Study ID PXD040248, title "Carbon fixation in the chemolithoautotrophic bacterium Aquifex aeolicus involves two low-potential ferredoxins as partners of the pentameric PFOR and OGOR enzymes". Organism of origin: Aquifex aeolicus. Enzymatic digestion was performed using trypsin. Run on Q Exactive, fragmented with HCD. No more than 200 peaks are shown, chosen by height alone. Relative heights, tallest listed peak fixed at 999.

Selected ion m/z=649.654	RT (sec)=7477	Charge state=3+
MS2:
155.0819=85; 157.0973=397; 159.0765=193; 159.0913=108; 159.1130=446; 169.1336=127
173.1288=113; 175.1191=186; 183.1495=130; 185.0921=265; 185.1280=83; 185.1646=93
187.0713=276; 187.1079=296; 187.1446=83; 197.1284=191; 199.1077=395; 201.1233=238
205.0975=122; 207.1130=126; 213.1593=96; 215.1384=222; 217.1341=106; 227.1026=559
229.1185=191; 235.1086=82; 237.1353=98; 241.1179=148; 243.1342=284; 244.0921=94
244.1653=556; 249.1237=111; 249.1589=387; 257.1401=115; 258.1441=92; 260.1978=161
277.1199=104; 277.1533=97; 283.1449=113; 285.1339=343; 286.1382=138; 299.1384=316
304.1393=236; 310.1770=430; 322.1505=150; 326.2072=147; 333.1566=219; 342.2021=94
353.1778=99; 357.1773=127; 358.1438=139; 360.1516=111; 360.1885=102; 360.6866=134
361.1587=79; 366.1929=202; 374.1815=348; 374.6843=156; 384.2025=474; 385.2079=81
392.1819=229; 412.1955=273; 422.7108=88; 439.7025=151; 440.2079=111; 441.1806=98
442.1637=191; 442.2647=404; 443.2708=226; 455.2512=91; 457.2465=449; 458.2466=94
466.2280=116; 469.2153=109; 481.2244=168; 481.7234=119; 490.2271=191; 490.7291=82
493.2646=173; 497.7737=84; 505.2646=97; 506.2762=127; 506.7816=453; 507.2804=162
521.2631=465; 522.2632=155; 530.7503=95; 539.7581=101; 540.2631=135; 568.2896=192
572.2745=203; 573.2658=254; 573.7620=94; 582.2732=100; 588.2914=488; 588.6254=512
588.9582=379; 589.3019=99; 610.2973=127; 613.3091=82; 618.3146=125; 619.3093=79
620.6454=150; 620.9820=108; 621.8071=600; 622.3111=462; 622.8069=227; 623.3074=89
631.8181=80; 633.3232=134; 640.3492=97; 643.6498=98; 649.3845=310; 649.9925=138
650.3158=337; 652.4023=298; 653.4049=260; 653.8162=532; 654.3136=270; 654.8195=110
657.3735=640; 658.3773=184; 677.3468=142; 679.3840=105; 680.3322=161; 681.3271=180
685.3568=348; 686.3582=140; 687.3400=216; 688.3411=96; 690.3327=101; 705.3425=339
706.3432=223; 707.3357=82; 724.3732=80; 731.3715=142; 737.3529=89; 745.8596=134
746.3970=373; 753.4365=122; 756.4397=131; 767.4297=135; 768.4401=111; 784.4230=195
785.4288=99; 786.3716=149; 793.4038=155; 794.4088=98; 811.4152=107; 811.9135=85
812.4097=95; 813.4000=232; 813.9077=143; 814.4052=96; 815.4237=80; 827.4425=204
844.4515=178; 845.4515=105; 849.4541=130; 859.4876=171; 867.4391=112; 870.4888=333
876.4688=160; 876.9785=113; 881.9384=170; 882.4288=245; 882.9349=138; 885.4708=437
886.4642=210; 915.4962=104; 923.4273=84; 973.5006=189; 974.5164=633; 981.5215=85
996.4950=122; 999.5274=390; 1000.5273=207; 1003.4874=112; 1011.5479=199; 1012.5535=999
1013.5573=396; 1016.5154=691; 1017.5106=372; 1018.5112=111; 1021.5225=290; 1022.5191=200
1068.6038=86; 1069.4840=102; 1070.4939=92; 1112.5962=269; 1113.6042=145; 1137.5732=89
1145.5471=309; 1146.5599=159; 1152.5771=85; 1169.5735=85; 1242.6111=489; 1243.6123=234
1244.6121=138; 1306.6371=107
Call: SPHFVHPEMTVLDFYK (very high)
Elemental formula: C92H131N21O24S
Calculated monoisotopic mass: 1945.9397 Da
Intensity explained: 34%
Protein match: Valine--tRNA ligase (valS, O67411)
Fragment matches:
1016.52  y8
621.81  y10^2+
588.63  y14^3+ M+1
1242.61  y10
588.29  y14^3+
384.20  y6-NH3^2+
521.26  internal-HFVH
622.31  y10^2+ M+1
457.25  y3
885.47  y7
310.18  y2
157.10  a2
588.96  y14^3+ M+2
1017.51  y8 M+1
685.36  y5
705.34  b6
1145.55  y9
185.09  b2
573.27  b10-H2O^2+
304.14  b3-H2O
1243.61  y10 M+1
813.40  y13^2+
622.81  y10^2+ M+2
706.34  b6 M+1
687.34  b6-H2O
572.27  y4
784.42  y6
568.29  b5
681.33  y11-H2O^2+
881.94  y14^2+
1146.56  y9 M+1
522.26  internal-HFVH M+1
322.15  b3
620.65  y15^3+
813.91  y13^2+ M+1
731.37  y12-NH3^2+
686.36  y5 M+1
358.14  internal-PEM
1244.61  y10 M+2
745.86  b13^2+
618.31  internal-PHFVH
466.23  b8^2+
1018.51  y8 M+2
469.22  b4
620.98  y15^3+ M+1
690.33  y11^2+
582.27  b10^2+
353.18  b6^2+
785.43  y6 M+1
643.65  precursor-H2O^3+
814.41  y13^2+ M+2
688.34  b6-H2O M+1
458.25  y3 M+1
573.76  b10-H2O^2+ M+1
623.31  y10^2+ M+3